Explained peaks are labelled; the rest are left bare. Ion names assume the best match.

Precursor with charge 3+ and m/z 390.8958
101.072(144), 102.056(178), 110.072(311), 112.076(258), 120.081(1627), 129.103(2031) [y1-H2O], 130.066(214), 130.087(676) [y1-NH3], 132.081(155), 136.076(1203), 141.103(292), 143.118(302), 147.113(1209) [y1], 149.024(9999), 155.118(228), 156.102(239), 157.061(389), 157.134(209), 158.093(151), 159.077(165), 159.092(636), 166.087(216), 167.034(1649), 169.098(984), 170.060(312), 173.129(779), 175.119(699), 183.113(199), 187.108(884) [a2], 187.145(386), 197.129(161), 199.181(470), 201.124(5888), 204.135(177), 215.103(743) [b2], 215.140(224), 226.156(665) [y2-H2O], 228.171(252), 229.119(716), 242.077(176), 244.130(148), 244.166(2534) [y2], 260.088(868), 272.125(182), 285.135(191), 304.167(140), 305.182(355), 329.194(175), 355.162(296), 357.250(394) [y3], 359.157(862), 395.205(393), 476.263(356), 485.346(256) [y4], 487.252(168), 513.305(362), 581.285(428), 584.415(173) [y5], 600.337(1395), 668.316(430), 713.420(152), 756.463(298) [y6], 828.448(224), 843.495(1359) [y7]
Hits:
  VDISD(+57.02)VKIPK	90%
Formula: C52H91N13O17
Share of listed intensity explained: 23%
Backbone bonds with an ion: 8 of 9
Species: Mus musculus
Stretches of unproven order: V1-D2

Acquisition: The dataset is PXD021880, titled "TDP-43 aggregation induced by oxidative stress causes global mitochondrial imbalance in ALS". Origin (species): Mus musculus. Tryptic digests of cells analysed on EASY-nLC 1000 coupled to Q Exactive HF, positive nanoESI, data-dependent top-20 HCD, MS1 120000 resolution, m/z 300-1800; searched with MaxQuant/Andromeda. Protease used: trypsin. Acquisition was done on Q Exactive HF. Where isotope peaks gave a fragment's charge, it was converted to its singly charged m/z.